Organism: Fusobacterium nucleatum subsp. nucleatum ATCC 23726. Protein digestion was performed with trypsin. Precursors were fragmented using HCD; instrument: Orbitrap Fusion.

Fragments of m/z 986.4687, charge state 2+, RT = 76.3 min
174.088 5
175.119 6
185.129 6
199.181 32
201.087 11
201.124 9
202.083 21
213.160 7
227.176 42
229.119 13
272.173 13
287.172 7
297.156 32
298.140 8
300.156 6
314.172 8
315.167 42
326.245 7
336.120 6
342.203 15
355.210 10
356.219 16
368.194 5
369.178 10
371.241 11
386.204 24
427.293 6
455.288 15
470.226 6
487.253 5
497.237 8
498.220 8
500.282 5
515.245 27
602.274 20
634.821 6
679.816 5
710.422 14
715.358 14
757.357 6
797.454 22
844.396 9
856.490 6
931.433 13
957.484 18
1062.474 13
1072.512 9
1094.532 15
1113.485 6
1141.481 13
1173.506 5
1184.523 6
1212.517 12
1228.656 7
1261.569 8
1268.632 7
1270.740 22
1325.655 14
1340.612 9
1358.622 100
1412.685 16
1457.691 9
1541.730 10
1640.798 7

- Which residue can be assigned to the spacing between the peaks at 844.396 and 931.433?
  It works out to 87.037, which fits serine (S) (residue mass 87.032).

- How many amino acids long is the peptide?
  18 residues long.

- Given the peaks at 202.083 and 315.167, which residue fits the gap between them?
  For a gap of 113.084, the match is leucine or isoleucine (L/I), with residue mass 113.084.

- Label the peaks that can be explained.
  355.210: y3+, 602.274: y5+, 715.358: y6+, 844.396: y7+, 931.433: y8+, 1062.474: y9+, 1261.569: y11+, 1358.622: y12+, 679.816: y12++, 202.083: b2+, 315.167: b3+, 386.204: b4+, 515.245: b5+, 1457.691: b14+, 201.124: y2-NH3+, 1173.506: y10-NH3+, 1340.612: y12-H2O+, 297.156: b3-H2O+, 298.140: b3-NH3+, 368.194: b4-H2O+, 369.178: b4-NH3+, 497.237: b5-H2O+, 498.220: b5-NH3+, 174.088: a2+, 287.172: a3+, 487.253: a5+, 185.129: internal LA, 201.087: internal AE, 229.119: internal EV, 300.156: internal AEV, 314.172: internal LAE

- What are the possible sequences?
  {"NSLAEVPAQMSELSC[Carbamidomethyl]HAK": "99%"}

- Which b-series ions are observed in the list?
  b2, b3, b4, b5 and b14.

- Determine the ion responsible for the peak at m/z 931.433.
  m/z 931.433 is labelled y8+, which refers to the last 8 residues (SELSCHAK), charge 1+.